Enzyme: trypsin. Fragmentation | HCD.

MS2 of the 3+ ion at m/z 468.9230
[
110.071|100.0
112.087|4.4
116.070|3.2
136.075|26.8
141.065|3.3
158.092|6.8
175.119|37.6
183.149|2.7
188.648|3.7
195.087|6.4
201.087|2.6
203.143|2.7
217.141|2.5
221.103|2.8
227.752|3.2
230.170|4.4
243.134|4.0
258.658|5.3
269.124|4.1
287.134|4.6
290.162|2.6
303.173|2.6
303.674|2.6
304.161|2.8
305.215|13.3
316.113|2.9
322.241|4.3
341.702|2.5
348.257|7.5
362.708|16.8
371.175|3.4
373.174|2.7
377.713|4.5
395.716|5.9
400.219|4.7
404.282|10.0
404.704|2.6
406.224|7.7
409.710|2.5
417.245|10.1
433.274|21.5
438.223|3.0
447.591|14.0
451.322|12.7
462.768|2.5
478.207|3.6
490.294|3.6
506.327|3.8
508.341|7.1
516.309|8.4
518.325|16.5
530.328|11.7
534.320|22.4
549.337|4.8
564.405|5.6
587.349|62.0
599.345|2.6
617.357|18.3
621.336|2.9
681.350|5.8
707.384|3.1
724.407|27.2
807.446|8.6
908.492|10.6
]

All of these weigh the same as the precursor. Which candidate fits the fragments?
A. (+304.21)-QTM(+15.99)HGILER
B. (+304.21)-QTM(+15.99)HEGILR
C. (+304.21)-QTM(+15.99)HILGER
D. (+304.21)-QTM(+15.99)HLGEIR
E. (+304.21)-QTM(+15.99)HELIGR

A = (+304.21)-QTM(+15.99)HGILER. Counting the matched b and y ions gives 12 for A, 8 for B, 9 for C, 9 for D and 8 for E.

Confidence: 0.99
Interpreted peaks:
  110.07 immonium H
  587.35 y5
  175.12 y1
  724.41 y6
  534.32 b2
  433.27 b1
  617.36 b3-CH4SO
  362.71 y6++
  447.59 precursor-CH4SO+++
  305.22 tag ion
  530.33 y4
  908.49 y8-CH4SO
  417.25 y3
  807.45 y7-CH4SO
  516.31 b2-H2O
  158.09 y1-NH3
  195.09 HG internal
  681.35 b3
  400.22 y3-NH3
  287.13 y2-NH3
  112.09 immonium R-NH3
  243.13 LE internal
  506.33 a2
  707.38 y6-NH3
  438.22 b5++
  304.16 y2
  409.71 b4++